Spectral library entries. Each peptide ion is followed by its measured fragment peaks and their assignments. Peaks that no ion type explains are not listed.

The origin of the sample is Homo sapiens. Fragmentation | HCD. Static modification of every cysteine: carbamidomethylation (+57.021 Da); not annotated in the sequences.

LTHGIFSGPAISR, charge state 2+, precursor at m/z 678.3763
(167.093, 4%)(internal-HG-CO) (175.119, 9%)(y1) (187.144, 5%)(a2) (195.088, 27%)(internal-HG) (239.114, 10%)(internal-TH) (262.152, 3%)(y2) (296.136, 7%)(internal-THG) (308.172, 18%)(internal-HGI) (334.188, 10%)(b3-H2O) (352.198, 12%)(b3)
(381.225, 5%)(a4) (409.220, 22%)(b4) (455.241, 3%)(internal-HGIF) (494.309, 6%)(a5) (522.305, 8%)(b5) (543.325, 6%)(y5) (562.305, 6%)(y11-H2O++) (571.310, 42%)(y11++) (600.347, 18%)(y6) (621.834, 6%)(y12++)
(669.370, 4%)(b6) (687.379, 30%)(y7) (816.437, 3%)(y8-H2O) (834.448, 67%)(y8) (947.532, 27%)(y9) (986.539, 3%)(y10-H2O) (1004.553, 100%)(y10) (1141.611, 12%)(y11)
P(correct): 0.99

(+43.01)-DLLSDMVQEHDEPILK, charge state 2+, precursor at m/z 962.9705
(129.102, 10%)(y1-H2O) (147.113, 21%)(y1) (201.123, 10%)(internal-LS) (244.129, 9%)(a2) (260.197, 28%)(y2) (272.124, 100%)(b2) (334.106, 9%)(internal-SDM) (382.135, 10%)(internal-EHD) (385.208, 50%)(b3) (470.333, 36%)(y4)
(569.256, 12%)(b5-H2O) (581.365, 10%)(y5-H2O) (587.267, 12%)(b5) (599.376, 13%)(y5) (714.406, 9%)(y6) (851.463, 18%)(y7) (980.505, 14%)(y8) (1091.537, 9%)(y9-NH3) (1108.561, 20%)(y9) (1207.636, 14%)(y10)
(1338.665, 9%)(y11) (1453.704, 12%)(y12) (1540.732, 32%)(y13)
P(correct): 0.99

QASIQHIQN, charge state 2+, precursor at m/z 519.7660
(101.071, 58%)(a1) (110.071, 100%)(immonium H) (133.061, 75%)(y1) (172.108, 67%)(a2) (182.092, 40%)(b2-H2O) (183.076, 37%)(b2-NH3) (200.103, 33%)(b2) (242.150, 35%)(internal-IQ) (243.108, 76%)(y2-H2O) (244.092, 60%)(y2-NH3)
(251.150, 36%)(internal-HI) (261.119, 42%)(y2) (266.124, 30%)(internal-QH) (269.124, 30%)(b3-H2O) (324.166, 85%)(b6-H2O++) (379.208, 71%)(internal-IQH) (380.708, 30%)(b7-H2O++) (444.737, 45%)(b8-H2O++) (466.240, 45%)(internal-SIQH) (510.266, 87%)(b5-H2O)
(511.263, 88%)(y4) (622.293, 35%)(y5-NH3) (639.319, 26%)(y5) (647.325, 87%)(b6-H2O) (648.314, 69%)(b6-NH3) (760.408, 25%)(b7-H2O) (761.396, 36%)(b7-NH3) (839.434, 35%)(y7)
P(correct): 0.90

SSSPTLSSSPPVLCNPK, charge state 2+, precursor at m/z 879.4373
(129.102, 23%)(y1-H2O) (130.087, 7%)(y1-NH3) (147.113, 18%)(y1) (171.113, 18%)(internal-PT-CO) (181.097, 19%)(internal-PT-H2O) (199.108, 21%)(internal-PT) (244.165, 8%)(y2) (294.182, 21%)(internal-PPV) (358.206, 7%)(y3) (381.214, 10%)(internal-SPPV)
(399.221, 6%)(internal-SPTL) (518.237, 17%)(y4) (555.277, 15%)(b6-H2O) (573.286, 9%)(b6) (631.321, 8%)(y5) (681.335, 7%)(internal-PPVLCN) (827.438, 9%)(y7) (924.497, 100%)(y8) (1011.540, 32%)(y9) (1098.557, 36%)(y10)
(1185.589, 59%)(y11) (1298.660, 10%)(y12) (1399.727, 7%)(y13)
P(correct): 0.99

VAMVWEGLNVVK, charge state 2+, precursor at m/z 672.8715
(129.102, 28%)(y1-H2O) (130.086, 11%)(y1-NH3) (143.118, 40%)(a2) (147.113, 21%)(y1) (159.092, 31%)(immonium W) (171.113, 81%)(b2) (203.086, 12%)(internal-AM) (246.181, 13%)(y2) (286.154, 11%)(internal-VW) (300.156, 13%)(internal-EGL)
(302.154, 69%)(b3) (384.224, 17%)(internal-GLNV) (459.293, 27%)(y4) (464.252, 13%)(y8-NH3++) (629.399, 51%)(y6) (758.442, 43%)(y7) (944.521, 100%)(y8) (1043.591, 34%)(y9) (1174.627, 18%)(y10)
P(correct): 0.99

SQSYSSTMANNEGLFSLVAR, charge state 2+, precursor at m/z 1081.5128
(136.076, 17%)(immonium Y) (175.119, 39%)(y1) (199.072, 12%)(b2-NH3) (216.098, 86%)(b2) (223.107, 17%)(internal-SY-CO) (246.156, 51%)(y2) (251.102, 21%)(internal-SY) (285.119, 62%)(b3-H2O) (303.131, 49%)(b3) (338.137, 13%)(internal-SYS)
(345.225, 31%)(y3) (448.182, 18%)(b4-H2O) (458.309, 12%)(y4) (545.337, 35%)(y5) (692.411, 35%)(y6) (862.515, 55%)(y8) (991.557, 16%)(y9) (1105.601, 37%)(y10) (1202.626, 8%)(y11-NH3) (1219.646, 61%)(y11)
(1290.684, 99%)(y12) (1291.685, 100%)(y12 isotope) (1421.717, 51%)(y13) (1422.724, 52%)(y13 isotope) (1522.775, 29%)(y14) (1523.776, 34%)(y14 isotope) (1609.810, 33%)(y15) (1610.815, 43%)(y15 isotope) (1696.832, 36%)(y16) (1697.839, 52%)(y16 isotope)
P(correct): 0.99